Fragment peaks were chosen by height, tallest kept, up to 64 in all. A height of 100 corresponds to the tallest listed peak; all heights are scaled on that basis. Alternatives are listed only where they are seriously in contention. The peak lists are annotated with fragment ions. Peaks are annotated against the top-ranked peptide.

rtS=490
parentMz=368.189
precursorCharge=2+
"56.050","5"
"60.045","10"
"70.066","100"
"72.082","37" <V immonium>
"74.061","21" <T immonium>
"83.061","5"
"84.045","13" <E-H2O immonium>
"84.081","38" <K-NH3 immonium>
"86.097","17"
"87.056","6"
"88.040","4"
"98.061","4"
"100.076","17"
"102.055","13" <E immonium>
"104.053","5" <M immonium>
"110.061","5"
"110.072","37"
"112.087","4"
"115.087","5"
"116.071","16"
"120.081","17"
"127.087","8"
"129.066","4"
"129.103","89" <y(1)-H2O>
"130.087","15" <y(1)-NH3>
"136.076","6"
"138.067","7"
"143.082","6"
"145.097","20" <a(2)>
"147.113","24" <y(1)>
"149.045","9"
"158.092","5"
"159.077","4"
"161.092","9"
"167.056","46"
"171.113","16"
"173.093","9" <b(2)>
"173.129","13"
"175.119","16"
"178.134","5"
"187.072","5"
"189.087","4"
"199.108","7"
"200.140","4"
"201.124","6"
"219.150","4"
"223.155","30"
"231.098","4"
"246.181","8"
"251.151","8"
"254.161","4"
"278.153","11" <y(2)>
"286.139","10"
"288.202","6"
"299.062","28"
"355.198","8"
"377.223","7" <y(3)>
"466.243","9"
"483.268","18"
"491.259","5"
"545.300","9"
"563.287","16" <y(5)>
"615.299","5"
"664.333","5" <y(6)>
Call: ATGEVMK
P(correct): 98%
PTMs: none; Theoretical neutral mass: 734.3633 Da; Bond coverage: 5 of 6; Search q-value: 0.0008; Precursor neutral mass: 734.363 Da; Order not shown by the fragments: G3-E4

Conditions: Digestion protease: trypsin. Spectra were acquired by HCD fragmentation.